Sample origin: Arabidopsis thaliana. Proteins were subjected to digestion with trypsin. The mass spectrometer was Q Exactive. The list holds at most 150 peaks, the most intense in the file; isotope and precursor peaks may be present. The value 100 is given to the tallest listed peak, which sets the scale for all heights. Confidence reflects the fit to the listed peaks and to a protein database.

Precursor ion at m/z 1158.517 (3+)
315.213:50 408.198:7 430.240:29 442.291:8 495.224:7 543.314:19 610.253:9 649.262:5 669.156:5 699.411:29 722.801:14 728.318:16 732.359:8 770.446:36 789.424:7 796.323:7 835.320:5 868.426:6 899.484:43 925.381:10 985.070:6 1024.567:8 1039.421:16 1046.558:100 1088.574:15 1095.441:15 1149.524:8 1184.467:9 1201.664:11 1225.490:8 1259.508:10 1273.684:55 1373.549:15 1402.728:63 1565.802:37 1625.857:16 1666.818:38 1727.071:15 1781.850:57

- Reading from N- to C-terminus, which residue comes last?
  K, that is, lysine.

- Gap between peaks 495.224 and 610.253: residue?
  The distance between the peaks is 115.029, which fits the residue mass of aspartate (D), 115.027.

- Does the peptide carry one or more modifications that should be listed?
  Yes, it is modified: oxidation on M2 and oxidation on M13.

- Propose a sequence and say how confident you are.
  IM(+15.99)FSDWENGYNAM(+15.99)TDTYENLFEAGVIDPAK
Estimated probability: 99%

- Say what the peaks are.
  * 408.198 = b3
* 495.224 = b4
* 543.314 = y5
* 610.253 = b5
* 699.411 = y7
* 770.446 = y8
* 796.323 = b6
* 899.484 = y9
* 925.381 = b7
* 1039.421 = b8
* 1046.558 = y10
* 1259.508 = b10
* 1273.684 = y12
* 1373.549 = b11
* 1402.728 = y13
* 1565.802 = y14
* 1666.818 = y15
* 1781.850 = y16